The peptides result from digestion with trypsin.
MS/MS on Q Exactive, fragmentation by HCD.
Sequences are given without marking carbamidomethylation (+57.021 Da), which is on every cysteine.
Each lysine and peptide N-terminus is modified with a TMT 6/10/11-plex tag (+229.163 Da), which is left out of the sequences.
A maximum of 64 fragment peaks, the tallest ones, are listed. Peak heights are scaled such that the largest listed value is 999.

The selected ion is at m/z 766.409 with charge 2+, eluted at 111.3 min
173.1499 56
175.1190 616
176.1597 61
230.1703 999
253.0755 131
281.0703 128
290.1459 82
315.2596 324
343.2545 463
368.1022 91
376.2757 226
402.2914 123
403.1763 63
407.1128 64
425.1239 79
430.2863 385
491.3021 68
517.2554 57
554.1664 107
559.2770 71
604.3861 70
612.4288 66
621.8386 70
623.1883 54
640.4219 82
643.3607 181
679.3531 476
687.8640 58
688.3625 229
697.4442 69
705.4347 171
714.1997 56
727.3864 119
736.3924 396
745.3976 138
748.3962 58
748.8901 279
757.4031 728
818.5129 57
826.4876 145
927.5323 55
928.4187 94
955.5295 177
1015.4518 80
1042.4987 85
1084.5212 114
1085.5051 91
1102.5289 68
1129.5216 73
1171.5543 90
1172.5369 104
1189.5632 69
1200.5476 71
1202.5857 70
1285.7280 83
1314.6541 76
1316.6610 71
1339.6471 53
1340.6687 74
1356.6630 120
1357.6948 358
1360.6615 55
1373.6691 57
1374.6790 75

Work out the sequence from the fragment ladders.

At charge 2+, a precursor m/z of 766.409 gives a neutral mass of 1530.803 Da.

y series (read from the C-terminus; start 19.018, water plus a proton):
y1 175.1190: +156.1012 = R
y2 290.1459: +115.0269 = D
y? 1102.5289: +812.3830 = residues not identified by this step
y? 1189.5632: +87.0343 = S
The gap from the last y ion to the whole peptide (MH+) is 342.25, which corresponds to L/I with the terminal +229.16

Take a proton (1.007) as the start and read the b series from the N-terminus:
b1 343.2545: +342.2472 = L/I with the terminal +229.16
b2 430.2863: +87.0318 = S
b4 640.4219: +210.1356 = perhaps L/I + P (order unknown)
b5 697.4442: +57.0223 = G
b6 826.4876: +129.0434 = E
b7 955.5295: +129.0419 = E
b? 1357.6948: +402.1653 = residues not identified by this step
From the last b ion to the whole peptide (MH+, less water): 156.11 = R

Across the two ladders, b 955.5295 to the complement of y 290.1459: 287.14 = perhaps M + R, or T + W (order unknown)

What the steps support is LS<gap 210.1356>GEE<gap 287.14>DR; they leave the rest open. Read L as L or I.

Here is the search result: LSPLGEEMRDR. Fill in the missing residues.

The gap of 210.1356 is PL, calculated 210.137.
The gap of 287.14 is MR, calculated 287.142.
Peptide mass: 1530.803 Da (calculated).

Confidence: 0.99
Peak identities:
y(1) 175.12
y(2) 290.15
y(9) 1102.53
y(10) 1189.56
b(1) 343.25
b(2) 430.29
b(4) 640.42
b(5) 697.44
b(6) 826.49
b(7) 955.53
b(9)(2+) 621.84
b(10) 1357.69
b(10)(2+) 679.35
y(4)-18 559.28
y(9)-18 1084.52
y(9)-17 1085.51
y(10)-18 1171.55
y(10)-17 1172.54
b(10)-17 1340.67
a(1) 315.26
a(2) 402.29
a(4) 612.43
a(7) 927.53
parent-18(2+) 757.40
int. MRD 403.18
whole tag 230.17